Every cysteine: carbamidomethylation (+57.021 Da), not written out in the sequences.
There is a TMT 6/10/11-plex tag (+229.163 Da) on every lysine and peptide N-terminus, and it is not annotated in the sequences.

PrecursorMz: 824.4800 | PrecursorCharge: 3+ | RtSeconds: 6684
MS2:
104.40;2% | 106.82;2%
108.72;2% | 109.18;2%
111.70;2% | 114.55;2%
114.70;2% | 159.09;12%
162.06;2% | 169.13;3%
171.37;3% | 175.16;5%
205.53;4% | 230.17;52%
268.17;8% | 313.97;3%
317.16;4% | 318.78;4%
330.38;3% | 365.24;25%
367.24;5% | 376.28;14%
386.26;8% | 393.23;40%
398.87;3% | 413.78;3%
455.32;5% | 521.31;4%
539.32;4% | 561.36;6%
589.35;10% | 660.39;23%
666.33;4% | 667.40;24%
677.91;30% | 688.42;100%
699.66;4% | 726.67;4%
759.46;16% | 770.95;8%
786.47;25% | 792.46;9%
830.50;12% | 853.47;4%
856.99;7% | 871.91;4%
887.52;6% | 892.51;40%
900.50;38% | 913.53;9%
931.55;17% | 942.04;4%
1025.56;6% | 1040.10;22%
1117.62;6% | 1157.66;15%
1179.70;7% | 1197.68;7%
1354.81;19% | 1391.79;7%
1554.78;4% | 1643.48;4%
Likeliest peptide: YPVAVATWPKPDPSQK [99%]
PTMs: only the fixed ones | Precursor mass error: -0.4 ppm | Protein: Secreted phosphoprotein 1 (SPP1, A0ABI7YLQ3) | Protein positions: 36-51 | Order not fixed by the main ion series: P2-V3, P9-K10, P11-D12, P13-Q15
Fragment matches:
m/z 159.09: W immonium
m/z 230.17: intact tag
m/z 268.17: int. PVA
m/z 365.24: a1
m/z 367.24: int. PVAV
m/z 376.28: y1
m/z 393.23: b1
m/z 455.32: int. PK
m/z 539.32: int. PVAVAT
m/z 561.36: a3
m/z 589.35: b3
m/z 660.39: b4
m/z 667.40: int. PKPD
m/z 677.91: y8++
m/z 688.42: y4
m/z 759.46: b5
m/z 770.95: y9++
m/z 786.47: b10++
m/z 830.50: b6
m/z 856.99: y11++
m/z 892.51: b12++
m/z 900.50: y6
m/z 913.53: b7-H2O
m/z 931.55: b7
m/z 942.04: y13++
m/z 1040.10: y15++
m/z 1117.62: b8
m/z 1354.81: y8

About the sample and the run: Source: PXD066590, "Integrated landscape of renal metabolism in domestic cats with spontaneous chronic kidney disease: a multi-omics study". Sample source (organism): Felis catus. Sample conditions: material: kidney medulla. The proteins were cleaved with trypsin. Which instrument? Orbitrap Fusion Lumos.